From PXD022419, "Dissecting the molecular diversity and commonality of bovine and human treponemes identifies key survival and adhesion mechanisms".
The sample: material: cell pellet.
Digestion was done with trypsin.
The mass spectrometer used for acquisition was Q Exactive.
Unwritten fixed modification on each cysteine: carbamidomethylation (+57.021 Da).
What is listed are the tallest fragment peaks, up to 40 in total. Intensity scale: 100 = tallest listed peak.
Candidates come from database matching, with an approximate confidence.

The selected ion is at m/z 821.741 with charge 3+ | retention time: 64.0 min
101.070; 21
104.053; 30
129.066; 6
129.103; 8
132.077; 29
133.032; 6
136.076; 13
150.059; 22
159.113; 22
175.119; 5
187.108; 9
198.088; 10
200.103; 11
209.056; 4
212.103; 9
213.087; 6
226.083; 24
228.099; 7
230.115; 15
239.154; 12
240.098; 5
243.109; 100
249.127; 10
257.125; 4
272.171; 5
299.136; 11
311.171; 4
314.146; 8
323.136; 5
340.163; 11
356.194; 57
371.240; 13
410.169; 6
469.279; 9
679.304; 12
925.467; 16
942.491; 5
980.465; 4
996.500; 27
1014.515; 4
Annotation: {"y(1) +M": 150.059, "y(2) +V": 249.127, "b(2) +NQ": 243.109, "b(3) +I": 356.194, "b(4) +L": 469.279, "b(10)": 1014.515, "b(2)-NH3": 226.083, "b(9)-H2O": 925.467, "internal-SV-CO": 159.113, "internal-SV": 187.108, "internal-AQ": 200.103, "internal-TQ-H2O": 212.103, "internal-TQ": 230.115, "internal-QQ": 257.125, "internal-QAN": 314.146, "imm(Q)": 101.070, "imm(M)": 104.053}
Rank 1: NQILTQSGTAMLAQANQQTQSVM
Match confidence: fairly confident
PTMs: none
Intensity explained: 63%
Neutral mass: 2462.201 Da
Cleavage: one end was not made by the enzyme